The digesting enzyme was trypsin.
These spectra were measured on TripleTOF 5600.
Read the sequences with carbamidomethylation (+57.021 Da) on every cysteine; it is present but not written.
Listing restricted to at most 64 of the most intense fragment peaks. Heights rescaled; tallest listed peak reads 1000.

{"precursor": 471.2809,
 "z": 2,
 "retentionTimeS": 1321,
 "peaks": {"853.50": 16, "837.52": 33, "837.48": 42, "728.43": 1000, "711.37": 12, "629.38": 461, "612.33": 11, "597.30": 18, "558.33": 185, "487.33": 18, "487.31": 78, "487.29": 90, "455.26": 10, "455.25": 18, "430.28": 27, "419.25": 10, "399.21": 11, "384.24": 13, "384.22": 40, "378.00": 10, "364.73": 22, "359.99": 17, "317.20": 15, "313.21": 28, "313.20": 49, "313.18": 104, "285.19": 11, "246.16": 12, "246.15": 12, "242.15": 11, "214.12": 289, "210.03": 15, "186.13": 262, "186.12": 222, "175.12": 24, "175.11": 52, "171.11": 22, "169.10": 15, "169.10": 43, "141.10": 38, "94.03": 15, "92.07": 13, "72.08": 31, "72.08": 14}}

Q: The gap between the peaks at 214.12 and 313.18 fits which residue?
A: The gap is 99.06, which matches valine (V), residue mass 99.07.

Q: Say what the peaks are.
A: 72.08 is immonium V, 186.12 is a2, 214.12 is b2, 285.19 is a3, 313.18 is b3, 364.73 is y8²⁺, 384.22 is b4, 430.28 is y4, 455.26 is b5, 487.29 is y5, 558.33 is y6, 629.38 is y7, 728.43 is y8

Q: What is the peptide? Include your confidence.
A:
* NVVAAGLAAR [firm]